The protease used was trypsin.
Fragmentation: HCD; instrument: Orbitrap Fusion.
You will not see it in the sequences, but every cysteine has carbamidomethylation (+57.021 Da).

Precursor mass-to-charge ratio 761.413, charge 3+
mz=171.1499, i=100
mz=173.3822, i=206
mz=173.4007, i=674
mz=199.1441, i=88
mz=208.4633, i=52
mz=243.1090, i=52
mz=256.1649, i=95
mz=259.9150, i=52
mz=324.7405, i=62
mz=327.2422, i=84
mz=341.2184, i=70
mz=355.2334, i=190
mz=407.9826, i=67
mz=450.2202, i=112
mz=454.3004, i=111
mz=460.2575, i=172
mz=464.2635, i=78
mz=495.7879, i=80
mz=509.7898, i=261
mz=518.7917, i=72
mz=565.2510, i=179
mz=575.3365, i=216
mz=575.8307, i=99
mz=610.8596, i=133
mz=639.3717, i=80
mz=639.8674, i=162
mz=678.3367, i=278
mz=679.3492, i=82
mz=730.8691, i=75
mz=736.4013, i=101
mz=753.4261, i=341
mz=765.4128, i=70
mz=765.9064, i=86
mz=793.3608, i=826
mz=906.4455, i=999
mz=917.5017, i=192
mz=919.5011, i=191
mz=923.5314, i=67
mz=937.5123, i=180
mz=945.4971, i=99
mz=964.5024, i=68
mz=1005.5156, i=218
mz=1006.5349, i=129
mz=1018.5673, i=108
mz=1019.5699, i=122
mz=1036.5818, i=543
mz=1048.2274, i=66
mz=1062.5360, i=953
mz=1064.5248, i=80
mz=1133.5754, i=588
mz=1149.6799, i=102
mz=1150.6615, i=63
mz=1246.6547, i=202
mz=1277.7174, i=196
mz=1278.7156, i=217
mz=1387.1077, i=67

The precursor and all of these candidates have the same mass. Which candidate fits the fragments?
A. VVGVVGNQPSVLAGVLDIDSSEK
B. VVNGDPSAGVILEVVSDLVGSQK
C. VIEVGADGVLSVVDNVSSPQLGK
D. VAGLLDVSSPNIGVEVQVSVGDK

Candidate A: VVGVVGNQPSVLAGVLDIDSSEK. Count of matched b and y ions: 20 for A, 1 for B, 0 for C and 2 for D.

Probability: 99%
Peak identities:
y4	450.2202
y5 +D	565.2510
y6 +I	678.3367
y7 +D	793.3608
y8 +L	906.4455
y9 +V	1005.5156
y10 +G	1062.5360
y11 +A	1133.5754
y12 +L	1246.6547
y15^2+ +PSV	765.4128
y19^2+	964.5024
b2 +VV	199.1441
b3 +G	256.1649
b4 +V	355.2334
b5 +V	454.3004
b8 +GNQ	753.4261
b10 +PS	937.5123
b11 +V	1036.5818
b12 +L	1149.6799
b14 +AG	1277.7174
b8-NH3	736.4013
b10-H2O	919.5011
b11-H2O	1018.5673
b11-NH3	1019.5699
a2	171.1499
a4	327.2422
internal NQ	243.1090
internal VLAG	341.2184
b14 M+1	1278.7156